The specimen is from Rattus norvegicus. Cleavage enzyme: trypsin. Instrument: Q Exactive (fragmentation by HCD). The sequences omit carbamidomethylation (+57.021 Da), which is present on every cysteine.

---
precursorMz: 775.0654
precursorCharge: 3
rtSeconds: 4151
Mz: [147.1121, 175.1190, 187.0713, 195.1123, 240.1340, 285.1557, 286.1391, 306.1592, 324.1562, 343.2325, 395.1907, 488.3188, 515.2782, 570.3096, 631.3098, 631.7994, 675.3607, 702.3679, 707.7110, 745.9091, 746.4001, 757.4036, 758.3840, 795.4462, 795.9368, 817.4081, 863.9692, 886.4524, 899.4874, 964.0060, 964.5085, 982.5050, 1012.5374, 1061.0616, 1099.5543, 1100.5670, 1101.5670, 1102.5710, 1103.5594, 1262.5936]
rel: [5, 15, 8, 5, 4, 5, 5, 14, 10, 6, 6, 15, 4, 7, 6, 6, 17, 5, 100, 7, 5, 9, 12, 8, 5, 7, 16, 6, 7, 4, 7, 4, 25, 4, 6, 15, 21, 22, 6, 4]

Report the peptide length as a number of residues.
21 residues.

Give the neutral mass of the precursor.
Mass (neutral) 2322.174 Da, computed as (m/z − 1.00728) × 3.

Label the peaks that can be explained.
175.12 y1, 488.32 y4, 886.45 y8, 570.31 y10^2+, 745.91 y13^2+, 795.45 y14^2+, 863.97 y15^2+, 899.49 y16^2+, 964.01 y17^2+, 1012.54 y18^2+, 675.36 y18^3+, 1061.06 y19^2+, 707.71 y19^3+, 324.16 int. PPE, 395.19 int. PPEA, 964.51 y17^2+ isotope

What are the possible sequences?
SDPPEAHVTLHPRPEGDVTLR (prob. 99%)